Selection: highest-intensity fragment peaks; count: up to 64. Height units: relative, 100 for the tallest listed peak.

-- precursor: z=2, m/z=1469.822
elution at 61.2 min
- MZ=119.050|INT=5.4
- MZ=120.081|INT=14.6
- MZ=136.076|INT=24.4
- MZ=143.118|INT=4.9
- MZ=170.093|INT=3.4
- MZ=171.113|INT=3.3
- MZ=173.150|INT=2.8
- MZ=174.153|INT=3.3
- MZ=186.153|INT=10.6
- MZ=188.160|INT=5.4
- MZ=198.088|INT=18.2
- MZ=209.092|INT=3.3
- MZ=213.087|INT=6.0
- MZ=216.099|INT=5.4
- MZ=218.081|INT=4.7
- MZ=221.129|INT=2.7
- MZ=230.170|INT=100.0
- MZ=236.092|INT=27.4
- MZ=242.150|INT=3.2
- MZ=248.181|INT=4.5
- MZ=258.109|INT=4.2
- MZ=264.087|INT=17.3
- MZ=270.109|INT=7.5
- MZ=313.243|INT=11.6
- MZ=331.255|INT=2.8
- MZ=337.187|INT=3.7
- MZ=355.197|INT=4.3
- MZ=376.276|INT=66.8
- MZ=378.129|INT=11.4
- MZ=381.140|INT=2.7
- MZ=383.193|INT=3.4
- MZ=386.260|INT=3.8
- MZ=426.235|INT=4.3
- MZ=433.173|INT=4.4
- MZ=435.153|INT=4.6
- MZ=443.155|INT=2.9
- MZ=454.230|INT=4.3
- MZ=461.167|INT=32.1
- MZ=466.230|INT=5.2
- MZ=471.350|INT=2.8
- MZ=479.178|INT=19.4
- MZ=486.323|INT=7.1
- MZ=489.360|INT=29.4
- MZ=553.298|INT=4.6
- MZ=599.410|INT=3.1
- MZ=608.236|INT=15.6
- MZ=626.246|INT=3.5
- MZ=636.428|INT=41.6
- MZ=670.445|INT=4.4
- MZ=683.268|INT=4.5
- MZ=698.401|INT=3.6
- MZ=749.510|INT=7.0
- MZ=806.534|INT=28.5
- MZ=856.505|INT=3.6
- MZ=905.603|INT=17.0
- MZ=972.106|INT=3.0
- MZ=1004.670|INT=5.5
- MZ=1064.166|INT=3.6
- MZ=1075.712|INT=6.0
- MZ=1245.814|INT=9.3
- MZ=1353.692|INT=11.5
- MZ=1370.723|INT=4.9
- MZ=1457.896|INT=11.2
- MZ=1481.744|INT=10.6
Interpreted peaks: y1 at 376.276 | y2 at 489.360 | y3 at 636.428 | y4 at 749.510 | y5 at 806.534 | y6 at 905.603 | y7 at 1004.670 | y8 at 1075.712 | y10 at 1245.814 | y12 at 1457.896 | b9 at 1353.692 | b10 at 1481.744 | y2-H2O at 471.350 | GIA internal at 242.150 | GEA internal at 258.109 | PDG internal at 270.109 | PDGI internal at 383.193 | K(succ)QP internal at 454.230 | PDGIAV internal at 553.298 | imm. F at 120.081 | imm. Y at 136.076 | intact tag at 230.170
Call: (tmt)-YNTFGEALK(succ)QPDGIAVVGIFLK(tmt) (0.90)
Matched intensity: 58%
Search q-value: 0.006
From protein: Carbonic anhydrase 3 (Ca3, P16015)
Neutral mass: 2937.629 Da
Residues whose order the peaks leave open: Y1-K9, P11-D12, G13-I14

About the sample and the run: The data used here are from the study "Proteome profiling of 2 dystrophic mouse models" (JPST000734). Sample source (organism): Mus musculus. Recorded for this sample: strain: C57BL/6 background; material: tibialis anterior muscle; health: mixed: healthy and Duchenne muscular dystrophy models; time: 16 weeks of age; multiplexed genotypes: wild type, mdx, mdx52 (3 mice each); fraction: IEF fraction 23. Cleavage enzyme: trypsin. Spectra were acquired by HCD fragmentation; the instrument was Q Exactive.